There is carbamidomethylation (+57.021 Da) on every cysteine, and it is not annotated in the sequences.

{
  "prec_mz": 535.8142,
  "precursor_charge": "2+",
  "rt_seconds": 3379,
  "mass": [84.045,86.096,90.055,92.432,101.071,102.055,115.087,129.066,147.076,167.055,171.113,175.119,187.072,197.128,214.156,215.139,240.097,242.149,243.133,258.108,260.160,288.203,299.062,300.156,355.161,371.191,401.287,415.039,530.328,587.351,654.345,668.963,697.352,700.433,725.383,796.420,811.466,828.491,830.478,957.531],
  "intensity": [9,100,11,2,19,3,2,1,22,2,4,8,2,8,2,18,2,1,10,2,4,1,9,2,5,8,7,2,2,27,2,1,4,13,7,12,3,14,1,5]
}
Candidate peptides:
1. IEQIGEILR | confident
PTMs: none
Chemical formula: C47H83N13O15
Calculated monoisotopic mass: 1069.6132 Da
Error: +0.6 ppm
Explained intensity: 73%
Source protein: Ketol-acid reductoisomerase (NADP(+)) (ilvC, O25097)
Matched peaks: 84.045 [immonium E-H2O] | 86.096 [immonium L/I] | 101.071 [immonium Q] | 102.055 [immonium E] | 171.113 [internal IG] | 175.119 [y1] | 187.072 [internal GE] | 214.156 [internal QI-CO] | 215.139 [a2] | 240.097 [internal EQ-H2O] | 242.149 [internal QI] | 243.133 [b2] | 258.108 [internal EQ] | 288.203 [y2] | 300.156 [internal IGE] | 371.191 [b3] | 401.287 [y3] | 530.328 [y4] | 587.351 [y5] | 700.433 [y6] | 811.466 [y7-NH3] | 828.491 [y7] | 957.531 [y8]

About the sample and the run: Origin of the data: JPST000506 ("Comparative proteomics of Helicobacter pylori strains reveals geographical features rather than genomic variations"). The proteins underwent trypsin digestion.